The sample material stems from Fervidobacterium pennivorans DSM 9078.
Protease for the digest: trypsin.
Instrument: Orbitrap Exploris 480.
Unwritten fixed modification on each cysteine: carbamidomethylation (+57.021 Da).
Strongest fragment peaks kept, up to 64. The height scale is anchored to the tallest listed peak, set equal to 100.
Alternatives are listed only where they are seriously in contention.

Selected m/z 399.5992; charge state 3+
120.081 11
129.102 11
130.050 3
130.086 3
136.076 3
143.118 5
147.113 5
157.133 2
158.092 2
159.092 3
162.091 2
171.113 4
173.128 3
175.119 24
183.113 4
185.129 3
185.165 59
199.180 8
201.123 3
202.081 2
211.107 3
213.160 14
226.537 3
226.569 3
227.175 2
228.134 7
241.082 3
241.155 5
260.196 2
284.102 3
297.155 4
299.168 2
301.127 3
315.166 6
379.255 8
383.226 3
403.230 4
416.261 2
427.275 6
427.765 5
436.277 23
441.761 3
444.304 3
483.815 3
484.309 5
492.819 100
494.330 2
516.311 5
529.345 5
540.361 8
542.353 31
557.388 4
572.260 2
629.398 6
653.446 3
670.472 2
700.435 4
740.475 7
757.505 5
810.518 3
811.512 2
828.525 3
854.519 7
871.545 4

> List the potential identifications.
LVLNSIIIRR
How sure: 0.99

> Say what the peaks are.
y1-NH3 (158.092) | internal SI-CO (173.128) | y1 (175.119) | internal SI-H2O (183.113) | a2 (185.165) | internal II-CO (199.180) | internal SI (201.123) | internal NS (202.081) | b2 (213.160) | internal II (227.175) | internal LN (228.134) | internal LNS-H2O (297.155) | internal LNS (315.166) | y6²⁺ (379.255) | y3-NH3 (427.275) | y7-NH3²⁺ (427.765) | y7²⁺ (436.277) | y3 (444.304) | y8-H2O²⁺ (483.815) | y8-NH3²⁺ (484.309) | y8²⁺ (492.819) | y4-NH3 (540.361) | y9²⁺ (542.353) | y4 (557.388) | y5-NH3 (653.446) | y5 (670.472) | y6-NH3 (740.475) | y6 (757.505) | y7-NH3 (854.519) | y7 (871.545)

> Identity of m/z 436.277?
The m/z 436.277 peak is y7²⁺, meaning the last 7 residues (NSIIIRR), charge 2+.

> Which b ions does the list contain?
b2.

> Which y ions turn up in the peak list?
y1, y3, y4, y5, y6, y7, y8 and y9.

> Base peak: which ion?
The identity of the m/z 492.819 peak is y8²⁺: the last 8 residues (LNSIIIRR), charge 2+.